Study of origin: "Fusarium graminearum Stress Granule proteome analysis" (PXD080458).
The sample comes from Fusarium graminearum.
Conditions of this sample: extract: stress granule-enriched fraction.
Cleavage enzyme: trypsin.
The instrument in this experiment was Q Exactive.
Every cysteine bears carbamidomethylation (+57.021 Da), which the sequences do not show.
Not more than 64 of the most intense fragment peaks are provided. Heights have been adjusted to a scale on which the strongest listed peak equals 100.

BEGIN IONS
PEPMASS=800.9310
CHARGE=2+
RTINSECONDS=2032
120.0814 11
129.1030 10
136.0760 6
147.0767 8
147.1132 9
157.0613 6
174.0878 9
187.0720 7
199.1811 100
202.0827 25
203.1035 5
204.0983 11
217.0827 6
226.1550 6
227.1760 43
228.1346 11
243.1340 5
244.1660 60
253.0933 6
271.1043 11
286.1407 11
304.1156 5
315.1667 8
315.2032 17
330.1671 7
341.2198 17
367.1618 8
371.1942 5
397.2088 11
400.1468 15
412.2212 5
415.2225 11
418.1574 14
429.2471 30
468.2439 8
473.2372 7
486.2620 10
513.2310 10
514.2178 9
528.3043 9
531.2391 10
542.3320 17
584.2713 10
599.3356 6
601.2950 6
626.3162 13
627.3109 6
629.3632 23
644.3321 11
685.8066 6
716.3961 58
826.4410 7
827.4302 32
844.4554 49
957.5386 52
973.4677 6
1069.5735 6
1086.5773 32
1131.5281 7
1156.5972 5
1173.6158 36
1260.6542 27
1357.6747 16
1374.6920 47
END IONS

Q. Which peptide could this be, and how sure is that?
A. {"LINSSEIQSSINAPK": "99%"}

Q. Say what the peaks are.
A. 147.1132 -> y1, 244.1660 -> y2, 315.2032 -> y3, 429.2471 -> y4, 542.3320 -> y5, 629.3632 -> y6, 716.3961 -> y7, 844.4554 -> y8, 957.5386 -> y9, 1086.5773 -> y10, 1173.6158 -> y11, 1260.6542 -> y12, 1374.6920 -> y13, 227.1760 -> b2, 341.2198 -> b3, 644.3321 -> b6, 129.1030 -> y1-H2O, 226.1550 -> y2-H2O, 412.2212 -> y4-NH3, 826.4410 -> y8-H2O, 827.4302 -> y8-NH3, 1156.5972 -> y11-NH3, 626.3162 -> b6-H2O, 199.1811 -> a2, 174.0878 -> int NS-CO, 202.0827 -> int NS, 217.0827 -> int SE, 228.1346 -> int IN, 243.1340 -> int EI, 304.1156 -> int SSE, 315.1667 -> int INS, 330.1671 -> int SEI, 371.1942 -> int EIQ, 418.1574 -> int NSSE

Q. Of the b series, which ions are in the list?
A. b2, b3 and b6.

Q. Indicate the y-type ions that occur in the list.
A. y1, y2, y3, y4, y5, y6, y7, y8, y9, y10, y11, y12 and y13.